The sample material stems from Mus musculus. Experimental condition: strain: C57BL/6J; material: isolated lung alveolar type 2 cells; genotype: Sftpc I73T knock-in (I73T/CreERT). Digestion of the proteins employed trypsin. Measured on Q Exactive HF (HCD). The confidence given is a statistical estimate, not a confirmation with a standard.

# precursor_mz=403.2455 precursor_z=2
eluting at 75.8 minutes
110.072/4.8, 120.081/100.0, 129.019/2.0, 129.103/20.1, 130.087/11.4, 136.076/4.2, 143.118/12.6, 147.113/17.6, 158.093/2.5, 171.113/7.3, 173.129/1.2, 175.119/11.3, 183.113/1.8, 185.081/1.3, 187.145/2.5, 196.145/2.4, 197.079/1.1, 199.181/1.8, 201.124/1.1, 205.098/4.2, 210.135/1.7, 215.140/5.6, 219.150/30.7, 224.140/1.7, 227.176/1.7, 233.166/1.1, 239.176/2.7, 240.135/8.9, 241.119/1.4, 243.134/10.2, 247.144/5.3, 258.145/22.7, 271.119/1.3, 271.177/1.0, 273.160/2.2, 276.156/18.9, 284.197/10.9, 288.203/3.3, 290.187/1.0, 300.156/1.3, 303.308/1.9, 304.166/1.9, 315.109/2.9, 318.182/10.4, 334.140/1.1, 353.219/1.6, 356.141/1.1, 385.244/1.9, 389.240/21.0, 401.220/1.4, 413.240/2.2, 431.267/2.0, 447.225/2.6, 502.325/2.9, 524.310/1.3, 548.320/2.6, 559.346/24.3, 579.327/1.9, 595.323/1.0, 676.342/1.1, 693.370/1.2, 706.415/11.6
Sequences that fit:
#1 VFGILEK [0.99]
Modified residues: none | Chemical formula: C39H64N8O10 | Monoisotopic mass: 804.4745 Da | Intensity explained: 80% | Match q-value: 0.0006 | Residues the ladder does not order: none
Assigned peaks: {"imm(F)": 120.081, "y1-H2O": 129.103, "y1-NH3": 130.087, "int. GI-CO": 143.118, "y1": 147.113, "int. GI": 171.113, "int. IL-CO": 199.181, "int. FG": 205.098, "int. LE-CO": 215.140, "a2": 219.150, "int. IL": 227.176, "int. LE": 243.134, "b2": 247.144, "y2-H2O": 258.145, "y2": 276.156, "int. GIL": 284.197, "b3": 304.166, "int. FGI": 318.182, "y3": 389.240, "int. GILE": 413.240, "int. FGIL": 431.267, "y4": 502.325, "y5": 559.346, "y6": 706.415}